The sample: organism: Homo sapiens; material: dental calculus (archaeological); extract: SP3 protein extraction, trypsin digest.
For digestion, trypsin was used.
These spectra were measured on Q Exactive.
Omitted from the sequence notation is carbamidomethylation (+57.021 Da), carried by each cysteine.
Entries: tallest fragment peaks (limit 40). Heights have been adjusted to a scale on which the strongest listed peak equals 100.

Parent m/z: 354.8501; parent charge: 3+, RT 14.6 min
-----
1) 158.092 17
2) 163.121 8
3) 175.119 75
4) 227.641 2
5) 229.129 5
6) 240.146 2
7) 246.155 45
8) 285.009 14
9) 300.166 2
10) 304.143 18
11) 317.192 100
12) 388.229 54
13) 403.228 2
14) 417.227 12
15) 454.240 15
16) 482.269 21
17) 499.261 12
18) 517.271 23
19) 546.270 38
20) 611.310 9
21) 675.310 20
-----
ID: M[Oxidation]RIEEAAAR (confidence 99%)
Chemical formula: C42H75N15O15S; Theoretical neutral mass: 1061.5288 Da; Explained intensity: 92%; Cleavages seen: 7 of 8; Observed mass: 1061.528 Da
Identified fragments: 158.092 is y1-NH3, 175.119 is y1, 229.129 is y2-NH3, 240.146 is b2-CH4SO, 246.155 is y2, 300.166 is y3-NH3, 304.143 is b2, 317.192 is y3, 388.229 is y4, 417.227 is b3, 482.269 is b4-CH4SO, 499.261 is y5-H2O, 517.271 is y5, 546.270 is b4, 611.310 is b5-CH4SO, 675.310 is b5